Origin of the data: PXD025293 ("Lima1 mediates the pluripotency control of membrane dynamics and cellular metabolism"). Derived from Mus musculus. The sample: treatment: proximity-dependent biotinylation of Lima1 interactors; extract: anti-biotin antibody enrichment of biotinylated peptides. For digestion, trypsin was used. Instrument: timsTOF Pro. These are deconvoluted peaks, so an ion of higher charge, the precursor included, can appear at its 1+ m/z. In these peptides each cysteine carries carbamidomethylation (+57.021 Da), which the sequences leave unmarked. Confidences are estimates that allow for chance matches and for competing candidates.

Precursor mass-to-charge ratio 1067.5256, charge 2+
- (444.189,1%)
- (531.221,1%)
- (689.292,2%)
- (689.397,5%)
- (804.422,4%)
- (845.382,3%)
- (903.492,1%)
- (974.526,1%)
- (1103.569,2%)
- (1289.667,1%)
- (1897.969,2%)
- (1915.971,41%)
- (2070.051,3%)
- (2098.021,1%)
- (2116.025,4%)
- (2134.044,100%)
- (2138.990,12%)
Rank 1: AM(+15.99)PQSGTGVSVEAVDPVFQAK
Probability correct: 0.99
Competing matches: nothing close
Modified residues: oxidation on M2; Matched intensity: 89%; Bonds covered: 10 of 20; Taxon: Mus musculus; Stretches of unproven order: A1-M2, P3-Q4, G6-T7, G8-V9, S10-V11, P16-K21
Matched peaks:
* 2134.04 = parent
* 1915.97 = y19
* 689.40 = y6
* 804.42 = y7
* 845.38 = b9
* 689.29 = b7
* 1103.57 = y10
* 1897.97 = y19-H2O
* 974.53 = y9
* 531.22 = b5
* 903.49 = y8
* 444.19 = b4
* 1289.67 = y12